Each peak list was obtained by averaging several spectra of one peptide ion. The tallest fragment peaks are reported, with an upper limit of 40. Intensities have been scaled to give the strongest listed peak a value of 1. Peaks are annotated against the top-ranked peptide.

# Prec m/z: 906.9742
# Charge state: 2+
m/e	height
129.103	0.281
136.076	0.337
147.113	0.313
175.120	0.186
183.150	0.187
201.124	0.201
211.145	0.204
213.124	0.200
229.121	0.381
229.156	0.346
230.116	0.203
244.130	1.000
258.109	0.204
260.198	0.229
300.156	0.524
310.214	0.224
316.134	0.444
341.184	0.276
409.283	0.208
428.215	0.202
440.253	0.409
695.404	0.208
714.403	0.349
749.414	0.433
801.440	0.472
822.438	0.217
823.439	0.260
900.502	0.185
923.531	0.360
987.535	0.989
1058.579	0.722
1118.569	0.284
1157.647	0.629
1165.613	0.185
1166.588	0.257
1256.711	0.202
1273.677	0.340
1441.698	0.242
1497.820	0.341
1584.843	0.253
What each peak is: 147.113 = y1 +K, 260.198 = y2 +L, 714.403 = y6, 801.440 = y7 +S, 900.502 = y8 +V, 987.535 = y9 +S, 1058.579 = y10 +A, 1157.647 = y11 +V, 1256.711 = y12 +V, 1497.820 = y15 +PGS, 749.414 = y15++, 1584.843 = y16 +S, 316.134 = b3 +MPS, 129.103 = y1-H2O, 244.130 = int. GSV, 341.184 = int. PGSV, 440.253 = int. PGSVV
Proposed sequence: MPSPGSVVASVSPDELLK
Match confidence: 0.99
Mods: none
Molecular formula: C79H133N19O27S
Explained intensity: 56%
Backbone bonds with an ion: 11 of 17

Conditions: Origin (species): Escherichia coli. Fragmentation used: HCD.